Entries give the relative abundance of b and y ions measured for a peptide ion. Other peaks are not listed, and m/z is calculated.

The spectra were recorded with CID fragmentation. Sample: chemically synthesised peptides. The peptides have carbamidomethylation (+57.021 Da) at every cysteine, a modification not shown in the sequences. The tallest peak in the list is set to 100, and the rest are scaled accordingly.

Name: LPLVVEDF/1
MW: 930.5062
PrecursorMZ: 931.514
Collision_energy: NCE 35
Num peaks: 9
324.228 6 b3
410.156 6 y3
423.297 43 b4
522.365 40 b5
608.293 7 y5
651.408 39 b6
721.377 6 y6
766.435 100 b7
818.429 12 y7

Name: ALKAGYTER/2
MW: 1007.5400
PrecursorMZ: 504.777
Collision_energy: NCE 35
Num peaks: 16
175.119 8 y1
185.128 3 b2
304.162 2 y2
313.223 6 b3
384.261 25 b4
405.209 7 y3
412.717 100 y7++
417.721 1 b8++
441.282 6 b5
469.259 13 y8++
568.273 8 y4
604.345 4 b6
625.294 57 y5
696.331 88 y6
824.426 14 y7
834.436 8 b8

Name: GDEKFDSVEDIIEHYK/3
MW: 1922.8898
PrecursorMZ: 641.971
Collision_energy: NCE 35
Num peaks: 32
310.176 12 y2
345.184 8 y5++
401.727 14 y6++
430.193 6 b4
447.235 17 y3
459.240 22 y7++
504.219 3 b9++
523.761 17 y8++
561.733 12 b10++
573.295 9 y9++
576.278 50 y4
577.262 22 b5
616.812 17 y10++
618.275 12 b11++
674.817 14 b12++
689.362 100 y5
692.289 14 b6
739.338 3 b13++
747.859 50 y12++
779.321 20 b7
802.446 20 y6
807.868 28 b14++
811.907 20 y13++
876.428 12 y14++
878.389 30 b8
889.399 19 b15++
917.473 45 y7
1007.432 9 b9
1046.515 25 y8
1122.459 36 b10
1235.543 8 b11
1477.669 2 b13

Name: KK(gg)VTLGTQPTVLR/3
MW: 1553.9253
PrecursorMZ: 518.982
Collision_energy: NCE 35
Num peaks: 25
288.203 3 y2
293.190 23 y5++
342.724 2 b5++
357.219 2 y6++
371.240 2 b2
387.271 3 y3
407.743 4 y7++
421.758 18 b7++
436.253 2 y8++
470.309 2 b3
485.788 100 b8++
488.319 5 y4
492.795 1 y9++
534.314 2 b9++
571.356 2 b4
584.838 1 b10++
585.372 88 y5
634.372 2 b11++
684.440 7 b5
690.914 2 b12++
713.430 5 y6
713.922 2 y12++
741.462 3 b6
842.509 3 b7
970.568 6 b8

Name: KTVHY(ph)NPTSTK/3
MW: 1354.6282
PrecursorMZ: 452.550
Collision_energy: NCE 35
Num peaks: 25
147.113 4 y1
230.150 2 b2
233.642 8 b4++
248.160 5 y2
267.150 8 y5++
324.172 8 y6++
329.218 3 b3
335.193 3 y3
355.157 6 b5++
412.179 15 b6++
436.240 24 y4
445.686 100 y7++
460.705 2 b7++
466.277 3 b4
511.229 10 b8++
514.216 15 y8++
533.293 49 y5
554.745 6 b9++
563.750 15 y9++
605.269 7 b10++
614.274 31 y10++
647.336 4 y6
709.307 4 b5
823.350 3 b6
890.366 4 y7

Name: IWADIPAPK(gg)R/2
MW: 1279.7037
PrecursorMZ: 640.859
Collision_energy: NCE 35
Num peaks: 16
300.171 7 b2
341.703 3 y5++
371.208 2 b3
486.235 14 b4
491.277 2 y8++
514.310 8 y3
553.803 2 b9++
584.317 4 y9++
585.347 3 y4
599.319 43 b5
682.399 100 y5
767.409 3 b7
795.484 6 y6
910.510 7 y7
981.548 11 y8
1106.599 1 b9

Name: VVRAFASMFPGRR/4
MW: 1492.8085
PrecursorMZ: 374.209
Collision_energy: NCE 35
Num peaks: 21
175.119 2 y1
199.144 4 b2
213.645 3 b4++
243.151 5 y4++
284.150 7 y7+++
287.179 4 b5++
307.829 4 y8+++
316.685 15 y5++
322.698 6 b6++
355.245 3 b3
356.852 3 y9+++
366.214 4 b7++
382.205 13 y6++
425.721 43 y7++
426.282 48 b4
432.565 76 y11+++
461.240 27 y8++
465.587 100 y12+++
485.294 7 y4
573.351 6 b5
644.388 4 b6

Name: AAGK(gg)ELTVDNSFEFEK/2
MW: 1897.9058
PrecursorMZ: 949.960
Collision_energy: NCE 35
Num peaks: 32
423.224 16 y3
442.241 14 b4
442.745 2 b8++
500.259 3 b9++
508.222 1 y8++
552.266 10 y4
571.283 17 b5
684.367 36 b6
699.335 11 y5
729.343 1 y12++
738.852 2 b13++
785.415 24 b7
786.367 18 y6
812.386 1 b14++
850.412 13 y13++
876.907 2 b15++
878.923 40 y14++
884.484 52 b8
900.410 39 y7
914.442 6 y15++
999.511 16 b9
1015.437 100 y8
1113.553 5 b10
1114.505 59 y9
1200.585 5 b11
1215.553 91 y10
1328.637 49 y11
1347.654 7 b12
1457.679 39 y12
1476.697 12 b13
1623.765 7 b14
1752.807 5 b15

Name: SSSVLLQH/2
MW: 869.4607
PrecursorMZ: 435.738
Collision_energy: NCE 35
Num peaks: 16
156.077 49 y1
175.071 27 b2
255.655 5 y4++
262.103 7 b3
284.135 17 y2
305.190 7 y5++
348.706 20 y6++
361.172 29 b4
392.222 20 y7++
397.219 61 y3
474.256 34 b5
510.303 100 y4
587.340 17 b6
609.372 41 y5
696.404 71 y6
715.398 15 b7

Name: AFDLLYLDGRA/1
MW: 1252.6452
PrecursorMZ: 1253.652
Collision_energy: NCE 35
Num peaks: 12
418.204 1 y4
447.224 1 b4
560.308 2 b5
694.352 2 y6
723.371 3 b6
807.436 3 y7
836.455 2 b7
920.520 100 y8
951.482 1 b8
1035.547 7 y9
1164.605 16 b10
1182.615 45 y10

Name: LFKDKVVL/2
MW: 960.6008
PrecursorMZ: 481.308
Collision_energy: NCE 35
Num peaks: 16
231.170 20 y2
261.160 19 b2
330.239 5 y3
351.231 30 y6++
366.226 5 b6++
389.255 3 b3
415.760 100 b7++
424.766 51 y7++
458.334 35 y4
504.282 5 b4
573.361 26 y5
632.377 8 b5
701.456 78 y6
731.445 30 b6
830.513 38 b7
848.524 11 y7

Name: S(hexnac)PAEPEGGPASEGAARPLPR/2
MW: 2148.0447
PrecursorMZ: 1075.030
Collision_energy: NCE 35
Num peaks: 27
385.256 2 y3
482.309 11 y4
611.339 2 y12++
638.410 2 y5
639.849 1 y13++
668.360 18 y14++
685.304 3 b5
709.447 2 y6
732.881 1 y15++
781.408 44 y16++
837.505 22 y8
845.929 2 y17++
871.368 9 b7
881.448 10 y18++
882.905 100 b17++
928.389 1 b8
929.974 2 y19++
939.447 3 b18++
966.548 3 y9
1053.580 2 y10
1335.713 2 y14
1464.755 4 y15
1561.808 1 y16
1667.751 4 b16
1764.803 2 b17
1877.888 2 b18
1974.940 1 b19

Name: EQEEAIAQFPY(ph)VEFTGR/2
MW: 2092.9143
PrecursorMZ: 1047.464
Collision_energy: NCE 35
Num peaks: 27
387.151 2 b3
480.257 11 y4
587.231 7 b5
609.299 8 y5
662.292 1 y10++
697.811 2 y11++
700.315 14 b6
708.367 4 y6
754.353 5 y12++
771.352 15 b7
789.871 5 y13++
854.393 5 y14++
899.411 34 b8
918.914 10 y15++
951.397 13 y7
1143.532 4 b10
1195.518 100 y9
1323.577 6 y10
1386.561 3 b11
1394.614 69 y11
1485.630 5 b12
1507.698 12 y12
1578.735 5 y13
1614.672 4 b13
1862.788 2 b15
1919.810 2 b16
1964.879 1 y16

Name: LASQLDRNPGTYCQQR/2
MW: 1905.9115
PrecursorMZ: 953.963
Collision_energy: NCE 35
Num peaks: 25
400.219 2 b4
431.236 1 y3
562.251 1 y9++
591.267 3 y4
628.330 2 b6
640.302 100 y10++
697.815 2 y11++
738.849 4 b13++
754.330 4 y5
784.431 9 b7
802.878 2 b14++
855.378 3 y6
861.902 5 y14++
866.907 4 b15++
897.421 4 y15++
898.474 27 b8
912.399 10 y7
1009.452 45 y8
1052.548 3 b10
1123.495 21 y9
1153.596 4 b11
1316.659 4 b12
1476.690 2 b13
1604.749 2 b14
1732.807 8 b15